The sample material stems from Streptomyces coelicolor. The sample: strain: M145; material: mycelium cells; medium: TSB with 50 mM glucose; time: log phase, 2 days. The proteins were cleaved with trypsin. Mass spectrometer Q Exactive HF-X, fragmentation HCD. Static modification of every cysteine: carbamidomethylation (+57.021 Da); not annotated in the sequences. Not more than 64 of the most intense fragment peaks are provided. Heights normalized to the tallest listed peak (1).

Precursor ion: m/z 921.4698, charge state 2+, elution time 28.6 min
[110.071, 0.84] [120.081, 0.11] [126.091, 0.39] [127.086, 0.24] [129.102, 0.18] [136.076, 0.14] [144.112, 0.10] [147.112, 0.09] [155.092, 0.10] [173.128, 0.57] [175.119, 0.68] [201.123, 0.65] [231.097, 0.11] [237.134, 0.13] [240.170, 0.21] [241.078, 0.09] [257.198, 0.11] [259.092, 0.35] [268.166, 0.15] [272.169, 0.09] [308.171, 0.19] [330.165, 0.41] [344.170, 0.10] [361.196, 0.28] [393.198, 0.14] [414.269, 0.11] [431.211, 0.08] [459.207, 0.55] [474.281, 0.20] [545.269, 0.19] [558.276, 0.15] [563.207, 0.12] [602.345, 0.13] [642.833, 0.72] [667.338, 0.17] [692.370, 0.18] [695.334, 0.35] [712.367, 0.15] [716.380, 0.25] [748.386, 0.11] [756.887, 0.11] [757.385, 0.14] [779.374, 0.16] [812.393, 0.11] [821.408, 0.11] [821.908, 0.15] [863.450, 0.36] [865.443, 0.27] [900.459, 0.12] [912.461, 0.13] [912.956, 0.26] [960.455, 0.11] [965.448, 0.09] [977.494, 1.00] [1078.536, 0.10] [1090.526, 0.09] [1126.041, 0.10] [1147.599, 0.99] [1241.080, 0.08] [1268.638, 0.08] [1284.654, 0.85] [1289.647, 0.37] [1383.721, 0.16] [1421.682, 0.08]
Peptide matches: {"SLEEVHK[Acetyl]NFNQLWR": "99%"}
Modifications: acetylation on K7
Molecular formula: C83H124N24O24
Calculated mass: 1840.9220 Da
Error: +1.6 ppm
Share of listed intensity explained: 76%
Cleavages seen: 12 of 13
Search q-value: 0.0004
Species: Streptomyces coelicolor
Order not shown by the fragments: S1-L2
Fragment assignments:
[110.071, 0.84](imm H) [120.081, 0.11](imm F) [126.091, 0.39](imm K(ac)-NH3) [127.086, 0.24](unassigned) [129.102, 0.18](unassigned) [136.076, 0.14](unassigned) [144.112, 0.10](unassigned) [147.112, 0.09](unassigned) [155.092, 0.10](unassigned) [173.128, 0.57](a2) [175.119, 0.68](y1) [201.123, 0.65](b2) [231.097, 0.11](int. EE-CO) [237.134, 0.13](int. VH) [240.170, 0.21](unassigned) [241.078, 0.09](unassigned) [257.198, 0.11](unassigned) [259.092, 0.35](int. EE) [268.166, 0.15](unassigned) [272.169, 0.09](unassigned) [308.171, 0.19](int. HK[Acetyl]) [330.165, 0.41](b3) [344.170, 0.10](y2-NH3) [361.196, 0.28](y2) [393.198, 0.14](unassigned) [414.269, 0.11](unassigned) [431.211, 0.08](a4) [459.207, 0.55](b4) [474.281, 0.20](y3) [545.269, 0.19](unassigned) [558.276, 0.15](b5) [563.207, 0.12](unassigned) [602.345, 0.13](y4) [642.833, 0.72](y9++) [667.338, 0.17](a6) [692.370, 0.18](y10++) [695.334, 0.35](b6) [712.367, 0.15](unassigned) [716.380, 0.25](y5) [748.386, 0.11](unassigned) [756.887, 0.11](y11++) [757.385, 0.14](y11++ 13C) [779.374, 0.16](unassigned) [812.393, 0.11](unassigned) [821.408, 0.11](y12++) [821.908, 0.15](y12++ 13C) [863.450, 0.36](y6) [865.443, 0.27](b7) [900.459, 0.12](unassigned) [912.461, 0.13](precursor-H2O++) [912.956, 0.26](precursor-NH3++) [960.455, 0.11](unassigned) [965.448, 0.09](unassigned) [977.494, 1.00](y7) [1078.536, 0.10](unassigned) [1090.526, 0.09](unassigned) [1126.041, 0.10](unassigned) [1147.599, 0.99](y8) [1241.080, 0.08](unassigned) [1268.638, 0.08](unassigned) [1284.654, 0.85](y9) [1289.647, 0.37](unassigned) [1383.721, 0.16](y10) [1421.682, 0.08](unassigned)